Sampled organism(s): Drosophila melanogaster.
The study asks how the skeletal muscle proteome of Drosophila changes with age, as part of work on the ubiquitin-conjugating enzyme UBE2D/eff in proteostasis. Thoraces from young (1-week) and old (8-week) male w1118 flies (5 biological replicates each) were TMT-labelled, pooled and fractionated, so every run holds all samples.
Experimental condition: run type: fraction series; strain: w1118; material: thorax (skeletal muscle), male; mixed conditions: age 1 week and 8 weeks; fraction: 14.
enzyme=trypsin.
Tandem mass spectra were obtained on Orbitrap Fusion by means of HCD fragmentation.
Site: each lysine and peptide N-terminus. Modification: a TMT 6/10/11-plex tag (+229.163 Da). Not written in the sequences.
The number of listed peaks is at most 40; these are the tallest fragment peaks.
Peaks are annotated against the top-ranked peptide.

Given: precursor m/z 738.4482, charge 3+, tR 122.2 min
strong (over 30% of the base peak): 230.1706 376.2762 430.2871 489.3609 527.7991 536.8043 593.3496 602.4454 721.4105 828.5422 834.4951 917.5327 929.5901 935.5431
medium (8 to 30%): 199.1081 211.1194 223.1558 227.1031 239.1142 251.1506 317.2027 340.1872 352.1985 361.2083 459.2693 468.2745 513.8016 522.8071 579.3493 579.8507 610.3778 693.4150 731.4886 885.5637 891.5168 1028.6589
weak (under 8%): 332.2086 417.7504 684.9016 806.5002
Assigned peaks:
376.2762  y1
489.3609  y2
602.4454  y3
731.4886  y4
828.5422  y5
929.5901  y6
1028.6589  y7
317.2027  b1
430.2871  b2
593.3496  b3
721.4105  b4
834.4951  b5
935.5431  b6
536.8043  b7^2
917.5327  b6-H2O
527.7991  b7-H2O^2
693.4150  a4
806.5002  a5
199.1081  internal TP
211.1194  internal TH-CO
223.1558  internal HL-CO
227.1031  internal PE
239.1142  internal TH
251.1506  internal HL
340.1872  internal PEL
352.1985  internal LTH
230.1706  whole tag
Top hit: SLYQLTHLVTPELIK
Probability correct: 0.99
Modified residues: only the fixed ones; Elemental formula: C98[13C]8H175N21[15N]2O27; Calculated monoisotopic mass: 2212.3237 Da; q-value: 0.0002; Source protein: RE01652p (Dmel\CG12171, Q9VNF3); Location: 118-132; Organism: Drosophila melanogaster; Measured neutral mass: 2212.323 Da; Stretches of unproven order: none